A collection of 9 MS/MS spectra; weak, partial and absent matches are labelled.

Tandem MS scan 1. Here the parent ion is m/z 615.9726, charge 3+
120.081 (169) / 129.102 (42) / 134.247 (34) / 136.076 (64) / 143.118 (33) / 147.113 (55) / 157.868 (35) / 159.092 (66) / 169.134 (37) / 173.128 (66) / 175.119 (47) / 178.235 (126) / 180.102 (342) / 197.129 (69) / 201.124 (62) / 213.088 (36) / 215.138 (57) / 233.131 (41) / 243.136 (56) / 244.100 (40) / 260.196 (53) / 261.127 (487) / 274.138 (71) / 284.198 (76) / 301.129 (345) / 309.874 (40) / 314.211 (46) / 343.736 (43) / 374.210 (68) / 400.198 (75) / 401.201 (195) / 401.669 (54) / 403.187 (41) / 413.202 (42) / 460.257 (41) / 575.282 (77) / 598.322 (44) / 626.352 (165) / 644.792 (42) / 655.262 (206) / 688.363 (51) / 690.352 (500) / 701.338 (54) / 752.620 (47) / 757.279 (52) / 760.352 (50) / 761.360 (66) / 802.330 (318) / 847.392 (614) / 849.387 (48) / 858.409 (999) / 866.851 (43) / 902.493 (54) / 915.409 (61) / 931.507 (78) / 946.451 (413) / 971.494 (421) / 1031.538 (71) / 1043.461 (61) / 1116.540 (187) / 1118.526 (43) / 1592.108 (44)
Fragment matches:
* 147.113 = y1 +K
* 690.352 = y6
* 931.507 = y8 +QL
* 655.262 = b6
* 802.330 = b7 +F
* 401.669 = b7++
* 915.409 = b8 +L
* 1043.461 = b9 +Q
* 129.102 = y1-H2O
* 575.282 = y5-H2O
* 626.352 = y6-CH4SO
* 120.081 = F immonium
Peptide: M[Oxidation]NHNAAFLQLPM[Oxidation]GLEK
Reliability: probable, 90%
PTMs: oxidation on M1 and oxidation on M12
Monoisotopic mass: 1844.8913 Da
Bonds covered: 6 of 15
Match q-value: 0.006
Protein match: Elongation factor G, mitochondrial (LOC113501033, A0A7E5WAX9)
Observed mass: 1844.896 Da

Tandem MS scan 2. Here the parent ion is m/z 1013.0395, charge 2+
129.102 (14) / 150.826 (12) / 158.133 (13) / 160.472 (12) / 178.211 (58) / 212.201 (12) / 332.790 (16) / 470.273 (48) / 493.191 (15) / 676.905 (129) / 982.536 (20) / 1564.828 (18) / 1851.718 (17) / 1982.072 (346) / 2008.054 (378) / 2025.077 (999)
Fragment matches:
* 470.273 = b4
* 982.536 = b9
* 2025.077 = prec
Peptide: KLNNLDNLGEGEKPQLSR
Reliability: uncertain, 60%
Observed mass: 2024.064 Da

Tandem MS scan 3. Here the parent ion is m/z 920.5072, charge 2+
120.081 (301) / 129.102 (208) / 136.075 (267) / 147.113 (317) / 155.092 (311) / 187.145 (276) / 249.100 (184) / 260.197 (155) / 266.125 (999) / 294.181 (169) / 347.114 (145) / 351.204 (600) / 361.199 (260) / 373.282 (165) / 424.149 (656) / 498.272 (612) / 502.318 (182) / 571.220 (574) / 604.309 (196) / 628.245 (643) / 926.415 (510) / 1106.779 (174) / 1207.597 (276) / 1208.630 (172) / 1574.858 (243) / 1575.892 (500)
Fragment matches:
* 147.113 = y1 +K
* 260.197 = y2 +L
* 373.282 = y3 +L
* 502.318 = y4 +E
* 1574.858 = y14
* 266.125 = b2 +HQ
* 926.415 = b8
* 129.102 = y1-H2O
* 249.100 = b2-NH3
* 361.199 = b3-H2O
* 1207.597 = b11-H2O
* 604.309 = b11-H2O++
Peptide: HQLTTDTEIVSLELLK
Reliability: probable, 90%
PTMs: none
Monoisotopic mass: 1838.9989 Da
Bonds covered: 6 of 15
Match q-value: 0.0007
Observed mass: 1839.000 Da

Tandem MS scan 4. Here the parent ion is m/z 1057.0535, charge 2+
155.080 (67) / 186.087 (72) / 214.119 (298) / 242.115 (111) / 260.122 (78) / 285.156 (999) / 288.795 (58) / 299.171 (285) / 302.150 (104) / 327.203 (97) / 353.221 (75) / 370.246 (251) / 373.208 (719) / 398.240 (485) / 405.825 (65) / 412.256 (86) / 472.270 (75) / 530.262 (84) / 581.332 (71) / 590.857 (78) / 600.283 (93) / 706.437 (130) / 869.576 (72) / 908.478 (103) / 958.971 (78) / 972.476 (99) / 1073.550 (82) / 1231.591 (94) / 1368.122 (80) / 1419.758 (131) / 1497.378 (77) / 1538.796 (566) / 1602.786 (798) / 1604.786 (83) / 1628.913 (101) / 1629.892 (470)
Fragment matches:
* 373.208 = y3 +PEK
* 972.476 = y9
* 1602.786 = y15
* 214.119 = b2 +VN
* 285.156 = b3 +A
* 398.240 = b4 +I
* 908.478 = y9-CH4SO
* 370.246 = a4
* 155.080 = PG internal
* 186.087 = NA internal
* 299.171 = NAI internal
* 302.150 = PGF internal
* 412.256 = NAIL internal
* 530.262 = PGFID internal
* 600.283 = PM[Oxidation]ANAV internal
Peptide: VNAILPGFIDTPM[Oxidation]ANAVPEK
Reliability: probable, 90%
PTMs: oxidation on M13
Monoisotopic mass: 2112.0925 Da
Bonds covered: 6 of 19
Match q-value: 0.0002
Protein match: (3R)-3-hydroxyacyl-CoA dehydrogenase (LOC113494539, A0A7E5VKA9)
Observed mass: 2112.092 Da

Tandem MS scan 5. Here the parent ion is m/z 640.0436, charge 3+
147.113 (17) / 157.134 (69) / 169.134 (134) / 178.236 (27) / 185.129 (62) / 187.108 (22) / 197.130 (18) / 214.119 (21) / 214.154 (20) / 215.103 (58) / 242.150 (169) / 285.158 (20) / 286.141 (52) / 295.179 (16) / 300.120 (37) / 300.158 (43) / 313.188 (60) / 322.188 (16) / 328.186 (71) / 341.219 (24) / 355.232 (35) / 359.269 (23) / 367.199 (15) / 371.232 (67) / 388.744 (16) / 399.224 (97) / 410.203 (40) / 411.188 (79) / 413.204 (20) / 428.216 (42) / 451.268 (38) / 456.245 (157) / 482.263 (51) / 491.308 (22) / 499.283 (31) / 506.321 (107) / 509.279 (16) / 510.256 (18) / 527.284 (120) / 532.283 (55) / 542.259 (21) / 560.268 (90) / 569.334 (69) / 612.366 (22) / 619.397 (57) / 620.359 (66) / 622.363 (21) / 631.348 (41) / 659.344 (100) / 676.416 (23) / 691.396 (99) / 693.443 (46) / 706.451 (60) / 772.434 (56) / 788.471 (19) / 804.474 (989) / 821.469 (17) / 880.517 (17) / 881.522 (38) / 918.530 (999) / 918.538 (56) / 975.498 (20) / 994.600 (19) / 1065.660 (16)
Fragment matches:
* 147.113 = y1 +K
* 359.269 = y3 +VL
* 706.451 = y6 +SLF
* 918.530 = y8 +PD
* 185.129 = b2 +LA
* 619.397 = b6
* 676.416 = b7 +G
* 804.474 = b8 +Q
* 451.268 = b9++ +P
* 157.134 = a2
* 169.134 = PV-CO internal
* 197.130 = PV internal
* 300.120 = PDS internal
* 322.188 = IAH internal
* 413.204 = PDSL internal
* 659.344 = PDSLFV internal
Peptide: LAIAHIGQPVPDSLFVLK
Reliability: secure, 99%
PTMs: none
Monoisotopic mass: 1917.1088 Da
Bonds covered: 9 of 17
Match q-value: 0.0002
Protein match: Uridine kinase (LOC113498033, A0A7E5VZD6)
Observed mass: 1917.109 Da

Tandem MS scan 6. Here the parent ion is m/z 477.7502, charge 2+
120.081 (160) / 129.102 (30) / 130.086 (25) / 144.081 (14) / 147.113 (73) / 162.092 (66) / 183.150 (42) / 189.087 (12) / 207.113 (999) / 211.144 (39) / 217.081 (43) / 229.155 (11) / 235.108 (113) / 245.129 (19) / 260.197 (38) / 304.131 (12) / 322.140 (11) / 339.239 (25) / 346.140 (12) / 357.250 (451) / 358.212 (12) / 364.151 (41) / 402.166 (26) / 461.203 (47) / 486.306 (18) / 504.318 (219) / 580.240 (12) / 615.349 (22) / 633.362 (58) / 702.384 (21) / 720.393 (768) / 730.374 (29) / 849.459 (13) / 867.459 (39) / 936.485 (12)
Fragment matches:
* 147.113 = y1 +K
* 260.197 = y2 +L
* 357.250 = y3 +P
* 504.318 = y4 +F
* 633.362 = y5 +E
* 720.393 = y6 +S
* 867.459 = y7 +F
* 235.108 = b2 +SF
* 322.140 = b3 +S
* 129.102 = y1-H2O
* 130.086 = y1-NH3
* 339.239 = y3-H2O
* 486.306 = y4-H2O
* 615.349 = y5-H2O
* 702.384 = y6-H2O
* 849.459 = y7-H2O
* 304.131 = b3-H2O
* 580.240 = b5-H2O
* 207.113 = a2
* 183.150 = PL-CO internal
* 189.087 = SE-CO internal
* 211.144 = PL internal
* 217.081 = SE internal
* 245.129 = FP internal
* 346.140 = FSE-H2O internal
* 358.212 = FPL internal
* 364.151 = FSE internal
* 461.203 = SEFP internal
* 120.081 = F immonium
Peptide: SFSEFPLK
Reliability: secure, 99%
PTMs: none
Monoisotopic mass: 953.4858 Da
Bonds covered: 7 of 7
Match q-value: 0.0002
Protein match: 2-aminoethanethiol dioxygenase (LOC113495500, A0A7E5VP18)
Observed mass: 953.486 Da

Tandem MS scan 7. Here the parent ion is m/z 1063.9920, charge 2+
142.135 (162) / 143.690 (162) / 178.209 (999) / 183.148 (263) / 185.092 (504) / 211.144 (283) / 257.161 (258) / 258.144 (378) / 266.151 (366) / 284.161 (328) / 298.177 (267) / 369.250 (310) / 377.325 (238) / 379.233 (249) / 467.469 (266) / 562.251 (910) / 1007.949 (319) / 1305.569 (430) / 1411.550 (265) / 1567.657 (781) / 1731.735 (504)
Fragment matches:
* 1305.569 = y11
* 1567.657 = y13 +DF
* 211.144 = b2 +IP
* 298.177 = b3 +S
* 257.161 = y2-H2O
* 258.144 = y2-NH3
* 379.233 = b4-H2O
* 183.148 = a2
* 266.151 = PSV-H2O internal
* 284.161 = PSV internal
* 562.251 = PSVYD internal
Peptide: IPSVYDFTEDEDVDQVQK
Reliability: uncertain, 60%
Observed mass: 2125.969 Da

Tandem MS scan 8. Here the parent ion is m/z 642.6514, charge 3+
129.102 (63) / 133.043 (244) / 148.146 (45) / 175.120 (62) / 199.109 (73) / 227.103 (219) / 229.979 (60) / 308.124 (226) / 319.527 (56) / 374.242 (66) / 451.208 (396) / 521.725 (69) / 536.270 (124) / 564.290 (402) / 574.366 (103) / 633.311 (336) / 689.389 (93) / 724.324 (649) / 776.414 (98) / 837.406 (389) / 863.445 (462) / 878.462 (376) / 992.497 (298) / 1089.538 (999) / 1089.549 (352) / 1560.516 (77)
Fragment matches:
* 374.242 = y3 +NIK
* 574.366 = y5 +LS
* 689.389 = y6 +D
* 776.414 = y7 +S
* 863.445 = y8 +S
* 992.497 = y9 +E
* 1089.538 = y10 +P
* 451.208 = b4
* 564.290 = b5 +I
* 724.324 = b6 +C[Carbamidomethyl]
* 837.406 = b7 +L
* 129.102 = y1-H2O
* 536.270 = y10-H2O++
* 199.109 = PE-CO internal
* 227.103 = PE internal
* 133.043 = C(cam) immonium
Peptide: NHAQIC[Carbamidomethyl]LPESSDLSNIK
Reliability: secure, 99%
PTMs: carbamidomethylation on C6
Monoisotopic mass: 1924.9313 Da
Bonds covered: 10 of 16
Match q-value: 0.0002
Protein match: Ribonucleases P/MRP protein subunit POP1 (LOC113501130, A0A7E5WCS5)
Observed mass: 1924.932 Da

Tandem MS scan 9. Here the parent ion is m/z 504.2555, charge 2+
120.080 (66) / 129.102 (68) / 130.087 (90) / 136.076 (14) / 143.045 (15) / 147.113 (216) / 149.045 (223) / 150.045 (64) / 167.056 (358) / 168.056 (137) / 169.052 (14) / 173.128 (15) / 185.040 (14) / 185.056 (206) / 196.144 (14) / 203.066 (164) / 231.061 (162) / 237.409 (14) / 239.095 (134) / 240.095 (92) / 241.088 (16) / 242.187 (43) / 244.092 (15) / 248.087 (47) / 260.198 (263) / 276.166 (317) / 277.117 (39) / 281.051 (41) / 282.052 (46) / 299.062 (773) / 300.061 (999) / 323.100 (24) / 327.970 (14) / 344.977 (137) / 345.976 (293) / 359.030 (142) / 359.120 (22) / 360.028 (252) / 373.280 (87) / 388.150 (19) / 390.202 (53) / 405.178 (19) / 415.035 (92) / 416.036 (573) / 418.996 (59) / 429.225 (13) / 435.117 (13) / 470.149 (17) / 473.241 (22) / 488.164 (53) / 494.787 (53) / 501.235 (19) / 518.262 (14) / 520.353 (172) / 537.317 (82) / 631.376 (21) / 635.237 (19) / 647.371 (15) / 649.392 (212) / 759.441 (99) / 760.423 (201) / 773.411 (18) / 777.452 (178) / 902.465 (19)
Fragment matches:
* 147.113 = y1 +K
* 260.198 = y2 +L
* 373.280 = y3 +I
* 520.353 = y4 +F
* 649.392 = y5 +E
* 777.452 = y6 +Q
* 231.061 = b2 +DD
* 359.120 = b3 +Q
* 488.164 = b4 +E
* 635.237 = b5 +F
* 129.102 = y1-H2O
* 130.087 = y1-NH3
* 242.187 = y2-H2O
* 759.441 = y6-H2O
* 760.423 = y6-NH3
* 470.149 = b4-H2O
* 203.066 = a2
* 390.202 = EFI internal
* 405.178 = QEF internal
* 518.262 = QEFI internal
* 120.080 = F immonium
Peptide: DDQEFILK
Reliability: secure, 99%
PTMs: none
Monoisotopic mass: 1006.4971 Da
Bonds covered: 6 of 7
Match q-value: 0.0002
Protein match: DNA ligase (LOC113496482, A0A7E5VT52)
Observed mass: 1006.496 Da

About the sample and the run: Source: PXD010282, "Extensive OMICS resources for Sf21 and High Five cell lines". The study's record names Spodoptera frugiperda and Trichoplusia ni. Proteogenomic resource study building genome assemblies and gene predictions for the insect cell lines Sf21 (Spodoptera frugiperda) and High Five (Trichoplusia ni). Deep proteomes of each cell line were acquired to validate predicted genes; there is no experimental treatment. Digestion was done with trypsin. Peaks come from MaxQuant's processed lists, in which most multiply charged fragments are given as 1+.